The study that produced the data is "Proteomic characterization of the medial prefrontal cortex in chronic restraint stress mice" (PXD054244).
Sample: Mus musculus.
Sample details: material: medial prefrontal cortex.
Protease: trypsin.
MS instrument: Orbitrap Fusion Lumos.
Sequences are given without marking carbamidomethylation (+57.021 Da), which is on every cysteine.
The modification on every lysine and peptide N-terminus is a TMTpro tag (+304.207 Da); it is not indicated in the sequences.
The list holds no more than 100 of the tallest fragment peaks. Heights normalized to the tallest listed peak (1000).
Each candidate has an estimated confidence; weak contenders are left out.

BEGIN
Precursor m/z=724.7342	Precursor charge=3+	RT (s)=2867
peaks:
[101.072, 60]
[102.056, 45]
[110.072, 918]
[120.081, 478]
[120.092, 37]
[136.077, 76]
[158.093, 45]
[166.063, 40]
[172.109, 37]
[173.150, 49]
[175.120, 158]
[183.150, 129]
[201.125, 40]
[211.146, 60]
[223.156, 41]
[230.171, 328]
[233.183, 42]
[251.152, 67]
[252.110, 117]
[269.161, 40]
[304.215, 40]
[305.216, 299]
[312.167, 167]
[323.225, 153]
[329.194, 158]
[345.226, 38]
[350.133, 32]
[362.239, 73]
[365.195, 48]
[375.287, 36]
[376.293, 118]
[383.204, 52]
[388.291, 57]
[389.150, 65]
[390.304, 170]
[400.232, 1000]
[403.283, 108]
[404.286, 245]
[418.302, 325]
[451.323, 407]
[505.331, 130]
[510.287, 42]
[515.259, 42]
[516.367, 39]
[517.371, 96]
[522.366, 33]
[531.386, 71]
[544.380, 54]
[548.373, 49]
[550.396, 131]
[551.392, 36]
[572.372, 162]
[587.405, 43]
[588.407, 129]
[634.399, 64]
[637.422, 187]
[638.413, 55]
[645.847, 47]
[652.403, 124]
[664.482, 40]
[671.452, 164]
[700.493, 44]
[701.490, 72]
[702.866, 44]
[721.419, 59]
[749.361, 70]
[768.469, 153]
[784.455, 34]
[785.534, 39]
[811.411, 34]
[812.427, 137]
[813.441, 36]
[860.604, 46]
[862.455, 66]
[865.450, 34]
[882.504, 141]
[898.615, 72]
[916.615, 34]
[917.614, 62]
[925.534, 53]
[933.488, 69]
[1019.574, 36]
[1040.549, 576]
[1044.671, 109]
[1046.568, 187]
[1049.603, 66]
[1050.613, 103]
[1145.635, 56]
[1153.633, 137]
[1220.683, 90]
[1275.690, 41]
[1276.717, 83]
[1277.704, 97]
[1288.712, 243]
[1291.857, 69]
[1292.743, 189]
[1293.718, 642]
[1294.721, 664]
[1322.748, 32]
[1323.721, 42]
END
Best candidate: ISFCLDIHNMSVK (prob. 99%)
PTMs: only the fixed ones; Share of listed intensity explained: 37%; Backbone bonds with an ion: 12 of 12; Protein match: 26S proteasome non-ATPase regulatory subunit 3 (Psmd3, P14685); Residues: 476-488; Measured neutral mass: 2171.181 Da; Residues the ladder does not order: none
Peak assignments: 110.072 immonium H; 120.081 immonium F; 305.216 intact tag; 365.195 internal-IHN; 389.150 internal-CLD; 390.304 a1; 418.302 b1; 451.323 y1; 505.331 b2; 510.287 y6²⁺; 550.396 y2; 634.399 b3-H2O; 637.422 y3; 645.847 b8²⁺; 652.403 b3; 702.866 b9²⁺; 768.469 y4; 812.427 b4; 882.504 y5; 925.534 b5; 1019.574 y6; 1040.549 b6; 1153.633 b7